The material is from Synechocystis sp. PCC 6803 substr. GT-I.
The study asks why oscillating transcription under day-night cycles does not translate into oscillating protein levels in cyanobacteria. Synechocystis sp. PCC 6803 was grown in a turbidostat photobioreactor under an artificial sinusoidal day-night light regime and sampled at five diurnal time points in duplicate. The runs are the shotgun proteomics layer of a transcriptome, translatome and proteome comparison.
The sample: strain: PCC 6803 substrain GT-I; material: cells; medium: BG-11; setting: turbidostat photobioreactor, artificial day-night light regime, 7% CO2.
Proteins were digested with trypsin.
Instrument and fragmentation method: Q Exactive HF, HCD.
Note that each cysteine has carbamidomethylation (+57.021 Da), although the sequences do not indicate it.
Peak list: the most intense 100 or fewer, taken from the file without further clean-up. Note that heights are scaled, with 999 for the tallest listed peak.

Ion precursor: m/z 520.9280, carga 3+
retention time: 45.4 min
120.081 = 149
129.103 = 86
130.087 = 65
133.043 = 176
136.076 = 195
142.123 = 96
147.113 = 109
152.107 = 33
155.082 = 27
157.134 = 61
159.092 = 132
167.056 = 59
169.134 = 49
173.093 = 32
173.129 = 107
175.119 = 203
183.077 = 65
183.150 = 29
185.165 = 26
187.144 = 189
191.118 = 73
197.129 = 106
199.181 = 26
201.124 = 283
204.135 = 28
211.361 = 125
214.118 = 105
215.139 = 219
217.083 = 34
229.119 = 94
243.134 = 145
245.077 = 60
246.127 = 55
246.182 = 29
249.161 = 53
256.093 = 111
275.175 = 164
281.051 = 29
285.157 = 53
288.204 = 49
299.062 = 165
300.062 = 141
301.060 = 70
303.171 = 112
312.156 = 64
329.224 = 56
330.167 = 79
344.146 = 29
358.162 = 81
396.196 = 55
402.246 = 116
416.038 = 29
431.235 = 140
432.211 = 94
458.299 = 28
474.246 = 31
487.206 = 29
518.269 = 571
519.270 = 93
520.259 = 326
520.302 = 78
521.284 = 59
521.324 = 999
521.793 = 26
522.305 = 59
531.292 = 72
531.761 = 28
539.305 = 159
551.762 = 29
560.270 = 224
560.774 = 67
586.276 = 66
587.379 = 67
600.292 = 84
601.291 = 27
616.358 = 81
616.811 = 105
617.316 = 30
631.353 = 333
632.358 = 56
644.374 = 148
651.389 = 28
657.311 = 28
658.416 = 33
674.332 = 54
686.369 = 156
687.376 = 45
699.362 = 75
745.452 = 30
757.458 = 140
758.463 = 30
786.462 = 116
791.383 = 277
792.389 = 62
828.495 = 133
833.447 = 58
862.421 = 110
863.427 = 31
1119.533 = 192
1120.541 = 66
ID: IELDEVACLSQQR (0.99)
Modified residues: only the fixed ones; Calculated mass: 1559.7614 Da; Precursor error: +0.5 ppm; Bonds covered: 8 of 12; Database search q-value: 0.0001; From protein: Acetyl-CoA acetyltransferase (phaA, P73825); Position in protein: 177-189; Protein's organism: Synechocystis sp.
Fragment ions: 518.269 = y4, 631.353 = y5, 791.383 = y6, 215.139 = a2, 175.119 = y1, 133.043 = immonium C(cam), 243.134 = b2, 431.235 = y3, 862.421 = y7, 519.270 = y4 iso1, 600.292 = b5, 358.162 = int ELD, 699.362 = b6, 792.389 = y6 iso1, 632.358 = y5 iso1, 396.196 = y6^2+, 863.427 = y7 iso1, 487.206 = int ELDE, 344.146 = int DEV, 601.291 = b5 iso1